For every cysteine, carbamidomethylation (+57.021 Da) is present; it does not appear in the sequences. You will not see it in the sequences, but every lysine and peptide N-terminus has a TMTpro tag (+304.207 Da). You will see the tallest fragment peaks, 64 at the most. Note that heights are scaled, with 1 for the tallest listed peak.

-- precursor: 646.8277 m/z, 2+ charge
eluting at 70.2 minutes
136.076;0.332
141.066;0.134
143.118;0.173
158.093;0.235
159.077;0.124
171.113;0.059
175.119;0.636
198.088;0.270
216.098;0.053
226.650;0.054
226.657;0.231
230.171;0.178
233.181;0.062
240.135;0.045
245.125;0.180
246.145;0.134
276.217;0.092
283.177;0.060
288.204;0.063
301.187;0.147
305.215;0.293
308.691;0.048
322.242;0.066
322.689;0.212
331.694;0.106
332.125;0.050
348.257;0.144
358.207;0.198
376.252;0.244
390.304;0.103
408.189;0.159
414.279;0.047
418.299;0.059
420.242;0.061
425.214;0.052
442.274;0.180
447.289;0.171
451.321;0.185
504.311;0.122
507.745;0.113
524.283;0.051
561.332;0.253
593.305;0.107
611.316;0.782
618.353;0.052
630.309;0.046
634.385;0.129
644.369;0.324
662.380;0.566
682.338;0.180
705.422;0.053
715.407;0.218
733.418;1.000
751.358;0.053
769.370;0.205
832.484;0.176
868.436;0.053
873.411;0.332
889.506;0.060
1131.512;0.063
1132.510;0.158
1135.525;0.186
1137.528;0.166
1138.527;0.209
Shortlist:
1. DFDSVYSR (98%)
Modified residues: only the fixed ones
Elemental formula: C51[13C]7H86N12[15N]2O19
Calculated mass: 1291.6369 Da
Precursor error: +3.0 ppm
Protein: Small G protein signaling modulator 3 (Sgsm3, Q6P6R7)
Species: Rattus norvegicus
Observed mass: 1291.641 Da
Residues the ladder does not order: F2-D3, Y6-S7
Fragment annotation:
136.076 → immonium Y
158.093 → y1-NH3
175.119 → y1
245.125 → y2-NH3
305.215 → intact tag
408.189 → y3-NH3
420.242 → b1
425.214 → y3
524.283 → y4
593.305 → y5-H2O
611.316 → y5
682.338 → b3
751.358 → b4-H2O
769.370 → b4
868.436 → b5
873.411 → y7

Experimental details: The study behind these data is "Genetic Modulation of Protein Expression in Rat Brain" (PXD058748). Organism: Rattus norvegicus. The digest was prepared with trypsin. The spectra come from Orbitrap Fusion, and fragmentation was by HCD.